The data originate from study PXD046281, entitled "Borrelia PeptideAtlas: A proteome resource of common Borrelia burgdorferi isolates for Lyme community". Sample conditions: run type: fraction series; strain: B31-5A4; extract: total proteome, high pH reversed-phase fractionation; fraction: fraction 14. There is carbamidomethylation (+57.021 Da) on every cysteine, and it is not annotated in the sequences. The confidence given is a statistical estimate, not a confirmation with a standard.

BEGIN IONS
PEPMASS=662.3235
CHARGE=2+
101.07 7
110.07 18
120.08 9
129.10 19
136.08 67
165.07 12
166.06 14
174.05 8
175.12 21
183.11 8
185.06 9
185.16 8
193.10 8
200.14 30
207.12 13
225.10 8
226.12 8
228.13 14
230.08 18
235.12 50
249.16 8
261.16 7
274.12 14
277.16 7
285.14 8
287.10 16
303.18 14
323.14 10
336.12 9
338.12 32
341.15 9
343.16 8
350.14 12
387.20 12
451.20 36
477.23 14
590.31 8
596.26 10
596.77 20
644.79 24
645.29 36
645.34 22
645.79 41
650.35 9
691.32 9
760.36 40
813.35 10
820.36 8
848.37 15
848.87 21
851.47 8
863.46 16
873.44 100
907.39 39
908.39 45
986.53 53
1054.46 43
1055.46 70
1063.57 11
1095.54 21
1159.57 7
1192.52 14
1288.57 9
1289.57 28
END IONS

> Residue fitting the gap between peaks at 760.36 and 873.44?
Difference 113.08, in line with leucine or isoleucine (L/I) (residue mass 113.08).

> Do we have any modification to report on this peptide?
Yes. Reportable: acetylation on the N-terminus and deamidation on N6.

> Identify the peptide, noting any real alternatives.
  (+42.01)-IFINDN(+0.98)IIFDG: 0.95

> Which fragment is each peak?
  451.20 y4
  908.39 y8
  303.18 b2
  645.34 b5
  760.36 b6
  873.44 b7
  986.53 b8
  343.16 internal IND
  120.08 imm. F

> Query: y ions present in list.
y4 and y8.

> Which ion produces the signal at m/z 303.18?
m/z 303.18 represents b2, namely the first 2 residues (IF), charge 1+.

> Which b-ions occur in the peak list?
b2, b5, b6, b7 and b8.

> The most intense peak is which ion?
The ion b7 gives the peak at m/z 873.44; it corresponds to the first 7 residues (IFINDNI), charge 1+.